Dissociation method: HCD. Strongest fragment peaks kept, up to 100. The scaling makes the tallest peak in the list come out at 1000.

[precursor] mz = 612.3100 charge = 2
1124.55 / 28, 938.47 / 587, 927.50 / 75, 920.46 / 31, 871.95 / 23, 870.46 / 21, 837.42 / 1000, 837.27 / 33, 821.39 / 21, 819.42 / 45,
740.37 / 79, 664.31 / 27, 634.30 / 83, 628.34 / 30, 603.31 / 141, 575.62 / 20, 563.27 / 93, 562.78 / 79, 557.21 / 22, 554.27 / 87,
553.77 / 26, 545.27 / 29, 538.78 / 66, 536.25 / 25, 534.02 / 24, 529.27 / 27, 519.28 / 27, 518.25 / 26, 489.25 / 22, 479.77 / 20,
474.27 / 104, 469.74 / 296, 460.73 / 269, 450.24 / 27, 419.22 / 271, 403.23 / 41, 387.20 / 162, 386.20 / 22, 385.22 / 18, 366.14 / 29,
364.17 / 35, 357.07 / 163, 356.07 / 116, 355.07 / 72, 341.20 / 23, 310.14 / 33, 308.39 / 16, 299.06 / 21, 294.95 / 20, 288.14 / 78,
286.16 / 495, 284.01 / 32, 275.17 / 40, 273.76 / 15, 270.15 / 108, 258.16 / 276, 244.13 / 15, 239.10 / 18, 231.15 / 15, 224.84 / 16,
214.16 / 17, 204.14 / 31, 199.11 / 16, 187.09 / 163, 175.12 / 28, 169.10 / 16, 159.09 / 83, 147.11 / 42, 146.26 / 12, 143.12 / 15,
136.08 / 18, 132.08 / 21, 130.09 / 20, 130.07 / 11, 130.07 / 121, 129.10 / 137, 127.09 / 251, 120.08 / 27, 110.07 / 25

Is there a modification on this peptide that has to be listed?
No modifications to list.

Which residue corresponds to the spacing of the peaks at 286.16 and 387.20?
The residue matching the gap of 101.04 is threonine (T), residue mass 101.05.

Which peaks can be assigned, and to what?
{"y8": 837.42, "y9": 938.47, "b2": 286.16, "y9++": 469.74, "a2": 258.16, "y8++": 419.22, "y9-H2O++": 460.73, "b3": 387.20, "precursor-H2O++": 603.31, "y1-H2O": 129.10, "y5": 474.27, "int PEHAQA": 634.30, "immonium W": 159.09, "y10++": 562.78, "y7": 740.37, "int WT": 288.14, "y8-H2O": 819.42, "y1": 147.11, "y4": 403.23, "y3": 275.17, "int PEH": 364.17, "y2": 204.14, "y9-H2O": 920.46, "y10": 1124.55, "y10-H2O++": 553.77, "immonium H": 110.07, "y4-NH3": 386.20, "b7": 821.39, "y1-NH3": 130.09, "y4-H2O": 385.22, "int TP": 199.11}

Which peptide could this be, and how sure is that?
* VWTPEHAQAGK, 90%

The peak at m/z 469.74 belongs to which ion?
m/z 469.74 is due to y9++, that is, the last 9 residues (TPEHAQAGK), charge 2+.

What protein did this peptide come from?
Trafficking protein particle complex subunit 14 (TRAPPC14, Q8WVR3), residues 405 to 415.

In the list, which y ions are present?
y1, y2, y3, y4, y5, y7, y8, y9 and y10.

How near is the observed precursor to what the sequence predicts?
Taking 612.3120 as the calculated m/z, the error equals -3.3 ppm.